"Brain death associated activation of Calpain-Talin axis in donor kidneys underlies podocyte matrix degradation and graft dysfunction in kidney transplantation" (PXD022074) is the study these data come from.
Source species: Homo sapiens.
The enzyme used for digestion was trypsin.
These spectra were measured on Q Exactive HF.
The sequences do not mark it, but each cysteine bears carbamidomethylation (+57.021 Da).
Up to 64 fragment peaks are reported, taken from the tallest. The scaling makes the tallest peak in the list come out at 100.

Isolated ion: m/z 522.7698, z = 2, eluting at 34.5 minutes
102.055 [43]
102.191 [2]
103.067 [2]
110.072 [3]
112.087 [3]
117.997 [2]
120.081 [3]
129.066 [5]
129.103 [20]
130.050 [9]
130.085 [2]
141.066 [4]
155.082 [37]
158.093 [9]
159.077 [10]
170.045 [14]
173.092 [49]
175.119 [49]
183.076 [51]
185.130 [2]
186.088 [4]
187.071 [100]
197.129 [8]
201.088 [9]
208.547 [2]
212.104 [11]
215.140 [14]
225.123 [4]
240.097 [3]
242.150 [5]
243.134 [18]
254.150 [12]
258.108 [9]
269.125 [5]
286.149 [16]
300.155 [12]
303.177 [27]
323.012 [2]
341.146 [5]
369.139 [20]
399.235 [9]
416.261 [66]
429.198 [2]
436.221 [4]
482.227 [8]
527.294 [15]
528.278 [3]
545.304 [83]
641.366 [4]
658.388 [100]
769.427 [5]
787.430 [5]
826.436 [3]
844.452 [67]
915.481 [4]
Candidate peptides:
1. EQEIELQR	0.75
2. something unlisted	0.25
Measured neutral mass: 1043.525 Da
Fragment annotation: {"175.119": "y1", "303.177": "y2", "416.261": "y3", "545.304": "y4", "658.388": "y5", "787.430": "y6", "915.481": "y7", "258.108": "b2", "158.093": "y1-17", "286.149": "y2-17", "399.235": "y3-17", "527.294": "y4-18", "528.278": "y4-17", "641.366": "y5-17", "769.427": "y6-18", "240.097": "b2-18", "369.139": "b3-18", "482.227": "b4-18", "102.055": "a1", "215.140": "internal EI-28", "225.123": "internal EI-18", "242.150": "internal LQ", "243.134": "internal EI", "112.087": "immonium R-17"}